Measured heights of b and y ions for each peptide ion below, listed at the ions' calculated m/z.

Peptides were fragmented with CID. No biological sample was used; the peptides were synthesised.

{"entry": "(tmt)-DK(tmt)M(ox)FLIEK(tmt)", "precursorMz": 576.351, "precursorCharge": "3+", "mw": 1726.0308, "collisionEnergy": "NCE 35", "mz_array": [345.197, 376.276, 439.781, 505.318, 555.325, 611.867, 618.402, 676.388, 691.928], "intensity_array": [1, 1, 1, 2, 100, 2, 2, 1, 2], "ann": ["b1", "y1", "y5^2", "y2", "b5^2", "b6^2", "y3", "b7^2", "y7^2"]}

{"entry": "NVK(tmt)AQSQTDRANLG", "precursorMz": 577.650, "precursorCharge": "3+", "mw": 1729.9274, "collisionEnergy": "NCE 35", "mz_array": [189.123, 214.119, 286.192, 321.710, 323.169, 385.740, 429.256, 437.723, 481.239, 493.285, 530.305, 543.809, 545.268, 571.377, 601.322, 642.414, 645.331, 679.373, 714.891, 746.379, 759.415, 770.472, 771.913, 857.504, 874.438, 961.470, 1089.528], "intensity_array": [4, 5, 15, 7, 2, 31, 18, 5, 15, 25, 24, 45, 100, 18, 5, 9, 15, 15, 16, 20, 36, 9, 80, 5, 9, 27, 4], "ann": ["y2", "b2", "b3^2", "b4^2", "y6^2", "b5^2", "b6^2", "y8^2", "y9^2", "b7^2", "y5", "b8^2", "y10^2", "b3", "b9^2", "b4", "y6", "b10^2", "b11^2", "y7", "y12^2", "b5", "b12^2", "b6", "y8", "y9", "y10"]}

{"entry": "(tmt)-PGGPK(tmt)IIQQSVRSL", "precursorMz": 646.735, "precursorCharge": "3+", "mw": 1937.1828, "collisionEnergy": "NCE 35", "mz_array": [188.121, 219.134, 375.235, 384.244, 441.266, 448.292, 474.303, 504.834, 522.314, 538.319, 561.336, 625.405, 689.394, 732.951, 749.469, 777.980, 782.485, 806.491, 817.453, 860.535, 895.577, 904.051, 930.537, 1008.661, 1043.621, 1121.745, 1554.953, 1611.974], "intensity_array": [1, 3, 4, 7, 11, 38, 7, 73, 3, 1, 100, 68, 68, 70, 22, 30, 27, 32, 34, 5, 4, 3, 29, 3, 11, 3, 3, 3], "ann": ["y3^2", "y2", "y3", "b2", "b3", "b5^2", "y4", "b6^2", "y9^2", "b4", "y5", "b8^2", "y6", "b10^2", "y11^2", "y12^2", "b11^2", "y13^2", "y7", "b12^2", "b5", "b13^2", "y8", "b6", "y9", "b7", "y12", "y13"]}

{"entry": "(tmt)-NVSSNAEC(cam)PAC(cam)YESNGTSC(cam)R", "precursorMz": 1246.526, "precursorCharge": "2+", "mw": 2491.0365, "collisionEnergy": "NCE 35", "mz_array": [422.182, 443.282, 530.314, 580.251, 617.346, 694.294, 701.280, 731.389, 781.326, 802.426, 845.816, 910.368, 931.468, 981.872, 1073.432, 1074.923, 1091.499, 1233.462, 1259.589, 1304.499, 1401.552, 1419.619, 1561.583, 1582.683, 1690.625, 1711.725, 1761.662, 1798.757, 1875.705, 1912.800, 1962.737], "intensity_array": [4, 17, 12, 10, 13, 12, 1, 33, 50, 27, 1, 19, 92, 2, 41, 22, 63, 10, 12, 7, 100, 11, 69, 7, 19, 27, 16, 3, 13, 3, 19], "ann": ["y3", "b2", "b3", "y5", "b4", "y6", "y12^2", "b5", "y7", "b6", "y14^2", "y8", "b7", "y17^2", "y9", "y19^2", "b8", "y10", "b10", "y11", "y12", "b11", "y13", "b12", "y14", "b13", "y15", "b14", "y16", "b15", "y17"]}

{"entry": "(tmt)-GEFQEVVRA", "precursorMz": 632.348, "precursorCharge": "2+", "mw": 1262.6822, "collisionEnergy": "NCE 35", "mz_array": [287.192, 416.234, 444.293, 563.303, 573.336, 587.825, 691.361, 701.394, 820.404, 848.462, 919.472, 977.505, 1018.541], "intensity_array": [3, 27, 43, 17, 23, 63, 27, 7, 100, 37, 53, 7, 27], "ann": ["b1", "b2", "y4", "b3", "y5", "b8^2", "b4", "y6", "b5", "y7", "b6", "y8", "b7"]}

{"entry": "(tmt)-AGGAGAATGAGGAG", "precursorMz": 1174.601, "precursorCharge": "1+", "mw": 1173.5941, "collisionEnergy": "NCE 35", "mz_array": [358.229, 415.250, 486.287, 490.226, 543.309, 561.263, 614.346, 685.383, 689.321, 760.358, 786.431, 817.380, 843.452, 874.401, 914.489, 971.511, 1028.532, 1099.569], "intensity_array": [5, 10, 26, 4, 33, 3, 72, 64, 2, 3, 60, 3, 48, 8, 100, 49, 55, 83], "ann": ["b2", "b3", "b4", "y7", "b5", "y8", "b6", "b7", "y10", "y11", "b8", "y12", "b9", "y13", "b10", "b11", "b12", "b13"]}

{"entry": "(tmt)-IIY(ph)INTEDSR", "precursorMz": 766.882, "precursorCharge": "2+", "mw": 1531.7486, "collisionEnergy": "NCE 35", "mz_array": [262.151, 343.254, 377.178, 456.338, 506.221, 595.758, 607.268, 699.368, 721.311, 812.452, 834.395, 926.495, 1027.543, 1077.425, 1156.585, 1190.509, 1271.612, 1358.644], "intensity_array": [65, 29, 11, 15, 5, 1, 8, 15, 9, 16, 7, 16, 3, 15, 15, 38, 100, 7], "ann": ["y2", "b1", "y3", "b2", "y4", "y9^2", "y5", "b3", "y6", "b4", "y7", "b5", "b6", "y8", "b7", "y9", "b8", "b9"]}

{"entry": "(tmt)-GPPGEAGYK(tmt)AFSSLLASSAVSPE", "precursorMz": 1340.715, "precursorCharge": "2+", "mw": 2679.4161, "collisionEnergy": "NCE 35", "mz_array": [667.361, 738.398, 747.352, 767.427, 795.420, 810.943, 854.459, 860.436, 911.001, 958.483, 967.543, 973.520, 1003.062, 1046.578, 1072.060, 1090.094, 1100.570, 1125.612, 1175.146, 1197.623, 1218.662, 1267.189, 1315.741, 1386.778, 1533.847, 1620.879, 1707.911, 1722.948, 1820.995, 1934.079, 1943.032], "intensity_array": [5, 2, 1, 5, 2, 4, 9, 2, 14, 5, 26, 1, 41, 29, 6, 24, 1, 56, 100, 8, 86, 3, 5, 4, 6, 3, 2, 2, 4, 6, 1], "ann": ["b5", "b6", "y8", "b11^2", "b7", "b12^2", "b13^2", "y9", "b14^2", "b8", "b15^2", "y10", "b16^2", "b17^2", "y19^2", "b18^2", "y20^2", "b19^2", "b20^2", "y22^2", "b21^2", "b22^2", "b9", "b10", "b11", "b12", "b13", "y15", "b14", "b15", "y17"]}

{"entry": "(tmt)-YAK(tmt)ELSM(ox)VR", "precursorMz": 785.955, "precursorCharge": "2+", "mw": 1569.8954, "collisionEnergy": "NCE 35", "mz_array": [393.234, 589.842, 621.339, 649.365, 698.899, 750.381, 821.529, 950.571, 1063.655, 1178.677, 1396.791], "intensity_array": [17, 17, 67, 33, 33, 33, 17, 100, 17, 33, 33], "ann": ["b1", "y8^2", "y5", "b7^2", "b8^2", "y6", "b3", "b4", "b5", "y8", "b8"]}

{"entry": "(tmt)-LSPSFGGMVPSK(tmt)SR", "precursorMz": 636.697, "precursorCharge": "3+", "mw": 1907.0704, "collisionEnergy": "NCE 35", "mz_array": [262.151, 343.254, 402.250, 430.286, 451.785, 517.305, 545.816, 574.326, 614.371, 619.409, 647.861, 691.377, 706.441, 761.440, 783.419, 803.494, 818.461, 823.971, 867.487, 875.482, 902.562, 1006.523, 1033.603, 1090.624, 1105.591, 1147.646, 1294.714], "intensity_array": [2, 17, 33, 17, 9, 3, 9, 9, 14, 6, 14, 6, 5, 5, 70, 73, 4, 3, 26, 100, 8, 27, 2, 3, 10, 4, 1], "ann": ["y2", "b1", "y5^2", "b2", "y6^2", "y7^2", "y8^2", "y9^2", "b4", "y3", "y10^2", "y11^2", "y4", "b5", "y13^2", "y5", "b6", "b12^2", "b13^2", "b7", "y6", "b8", "y7", "y8", "b9", "y9", "y10"]}

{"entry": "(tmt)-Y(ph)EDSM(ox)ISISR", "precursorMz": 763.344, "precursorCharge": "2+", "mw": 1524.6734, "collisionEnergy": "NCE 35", "mz_array": [262.151, 375.235, 462.267, 473.200, 575.351, 602.242, 717.269, 722.387, 804.301, 809.419, 924.445, 951.337, 1053.488, 1064.421, 1264.537, 1351.569], "intensity_array": [4, 4, 16, 4, 8, 7, 100, 85, 4, 56, 3, 5, 3, 11, 1, 3], "ann": ["y2", "y3", "y4", "b1", "y5", "b2", "b3", "y6", "b4", "y7", "y8", "b5", "y9", "b6", "b8", "b9"]}

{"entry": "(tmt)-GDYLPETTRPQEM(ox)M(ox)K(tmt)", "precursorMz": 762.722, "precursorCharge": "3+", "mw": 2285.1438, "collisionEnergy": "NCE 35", "mz_array": [287.192, 376.276, 402.219, 512.754, 523.311, 565.282, 590.804, 631.833, 641.328, 670.347, 678.366, 691.852, 744.388, 756.373, 775.419, 799.389, 804.900, 808.910, 861.442, 882.427, 904.461, 927.448, 942.974, 955.945, 1000.487, 1005.509, 1024.500, 1106.557, 1180.602, 1262.658], "intensity_array": [8, 12, 83, 11, 3, 23, 3, 52, 6, 9, 74, 74, 35, 22, 3, 5, 34, 57, 15, 8, 68, 3, 100, 11, 25, 8, 34, 5, 3, 3], "ann": ["b1", "y1", "b2", "y6^2", "y2", "b3", "y7^2", "b9^2", "y8^2", "y3", "b4", "y9^2", "b11^2", "y10^2", "b5", "y4", "y11^2", "b12^2", "y12^2", "b13^2", "b6", "y5", "y13^2", "b14^2", "y14^2", "b7", "y6", "b8", "y7", "b9"]}